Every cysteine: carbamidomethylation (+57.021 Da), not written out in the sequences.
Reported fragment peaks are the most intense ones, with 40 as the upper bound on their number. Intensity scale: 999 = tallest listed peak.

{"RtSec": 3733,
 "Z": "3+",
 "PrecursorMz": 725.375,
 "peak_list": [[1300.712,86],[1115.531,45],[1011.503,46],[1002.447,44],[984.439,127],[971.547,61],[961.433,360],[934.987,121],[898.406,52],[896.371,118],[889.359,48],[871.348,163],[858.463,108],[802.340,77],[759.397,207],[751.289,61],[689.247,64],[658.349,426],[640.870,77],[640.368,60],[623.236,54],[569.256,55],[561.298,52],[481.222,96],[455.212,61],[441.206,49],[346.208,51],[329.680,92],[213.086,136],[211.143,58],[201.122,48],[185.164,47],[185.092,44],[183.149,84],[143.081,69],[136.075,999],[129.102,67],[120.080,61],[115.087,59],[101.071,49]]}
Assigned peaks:
346.21 y(3)
561.30 y(5)
658.35 y(6)
329.68 y(6)(2+)
759.40 y(7)
858.46 y(8)
971.55 y(9)
934.99 y(17)(2+)
143.08 b(2)
896.37 b(8)
129.10 y(1)-H2O
201.12 y(2)-NH3
115.09 a(2)
183.15 PL-CO internal
185.09 PS internal
211.14 PL internal
213.09 PD internal
441.21 PSQQ internal
101.07 immonium Q
136.08 immonium Y
Sequence: AAYPDLENPPLLVTPSQQAK plus a sodium ion in place of a proton (+21.982 Da), site not determined 40%; alternatively anything else 60%

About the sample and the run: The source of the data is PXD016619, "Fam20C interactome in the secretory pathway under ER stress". Species sampled: Homo sapiens. Conditions of this sample: strain: HepG2; material: cells; genotype: FLAG-tagged Fam20C overexpression; extract: anti-FLAG immunoprecipitation, in-gel digest. Digestion was done with trypsin. These are HCD spectra acquired on Q Exactive.